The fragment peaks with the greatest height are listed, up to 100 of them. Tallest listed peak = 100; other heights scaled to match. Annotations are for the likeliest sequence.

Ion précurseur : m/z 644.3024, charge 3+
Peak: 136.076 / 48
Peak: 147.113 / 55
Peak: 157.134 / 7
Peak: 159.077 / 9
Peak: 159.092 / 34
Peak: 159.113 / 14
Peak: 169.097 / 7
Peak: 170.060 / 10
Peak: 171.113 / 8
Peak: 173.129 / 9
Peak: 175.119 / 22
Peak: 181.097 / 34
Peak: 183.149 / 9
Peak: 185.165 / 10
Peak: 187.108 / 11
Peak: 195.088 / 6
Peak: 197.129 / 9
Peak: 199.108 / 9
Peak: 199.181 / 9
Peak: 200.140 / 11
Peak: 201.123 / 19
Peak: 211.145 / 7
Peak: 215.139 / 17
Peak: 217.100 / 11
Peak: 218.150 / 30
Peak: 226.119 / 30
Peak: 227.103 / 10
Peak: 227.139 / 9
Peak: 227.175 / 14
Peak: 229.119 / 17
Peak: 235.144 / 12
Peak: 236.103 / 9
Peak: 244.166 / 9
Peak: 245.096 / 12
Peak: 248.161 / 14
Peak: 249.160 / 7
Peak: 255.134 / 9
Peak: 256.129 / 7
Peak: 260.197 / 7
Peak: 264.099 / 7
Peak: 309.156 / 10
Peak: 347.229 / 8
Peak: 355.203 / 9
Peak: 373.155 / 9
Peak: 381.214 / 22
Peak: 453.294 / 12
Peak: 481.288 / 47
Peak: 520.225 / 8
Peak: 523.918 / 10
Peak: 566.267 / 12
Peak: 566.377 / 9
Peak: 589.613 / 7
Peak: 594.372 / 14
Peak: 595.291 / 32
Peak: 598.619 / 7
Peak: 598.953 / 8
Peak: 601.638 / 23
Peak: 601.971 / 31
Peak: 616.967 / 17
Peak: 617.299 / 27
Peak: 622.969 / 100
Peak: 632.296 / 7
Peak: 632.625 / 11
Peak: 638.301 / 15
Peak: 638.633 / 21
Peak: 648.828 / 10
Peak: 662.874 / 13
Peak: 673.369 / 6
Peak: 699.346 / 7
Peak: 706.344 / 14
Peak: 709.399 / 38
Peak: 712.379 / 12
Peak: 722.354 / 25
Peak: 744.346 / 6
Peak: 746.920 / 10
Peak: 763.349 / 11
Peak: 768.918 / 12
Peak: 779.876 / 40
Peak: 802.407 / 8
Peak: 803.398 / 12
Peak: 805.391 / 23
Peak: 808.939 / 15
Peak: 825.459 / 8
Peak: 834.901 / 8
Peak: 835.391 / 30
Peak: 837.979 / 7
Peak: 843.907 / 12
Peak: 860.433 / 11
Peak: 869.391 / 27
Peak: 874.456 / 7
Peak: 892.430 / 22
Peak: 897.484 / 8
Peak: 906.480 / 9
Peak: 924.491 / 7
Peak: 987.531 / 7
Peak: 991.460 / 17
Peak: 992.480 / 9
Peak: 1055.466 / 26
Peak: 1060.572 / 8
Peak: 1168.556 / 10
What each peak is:
136.076  imm(Y)
147.113  y1
159.092  imm(W)
181.097  b2-CH4SO
200.140  y2-H2O
201.123  y2-NH3
217.100  a2
218.150  y2
245.096  b2
309.156  b3-CH4SO
373.155  b3
381.214  y3
520.225  b4
595.291  y13+++
622.969  parent-CH4SO+++
638.301  parent-H2O+++
638.633  parent-NH3+++
648.828  y9++
699.346  b6-CH4SO
706.344  y10++
722.354  y5
763.349  b6
779.876  y11++
805.391  y6-CH4SO
834.901  y12-H2O++
835.391  y12-NH3++
843.907  y12++
860.433  y13-CH4SO++
869.391  y6
892.430  y13++
1055.466  y7
1168.556  y8
Sequence: M(ox)PQFDKLWM(ox)C(nem)LYAK (prob. 99%)
Calculated mass: 1929.8827 Da; Bonds covered: 12 of 13; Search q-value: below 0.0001; Protein match: Protein MON2 homolog (mon2, Q9VLT1); Location: 984-997; Order not shown by the fragments: C10-L11
Probably co-isolated: RPGAVLDAGSLLGHLELDDPSLVTK, 4+, precursor 644.10. Ions: y2 248.161, y3 347.229, b5 481.288, b6 594.372, b7 709.399, y8 874.456, b10 924.491, y9 987.531

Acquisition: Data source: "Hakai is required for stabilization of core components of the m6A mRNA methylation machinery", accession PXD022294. organism=Drosophila melanogaster. The protease here was trypsin. The spectra come from Q Exactive Plus, and fragmentation was by HCD.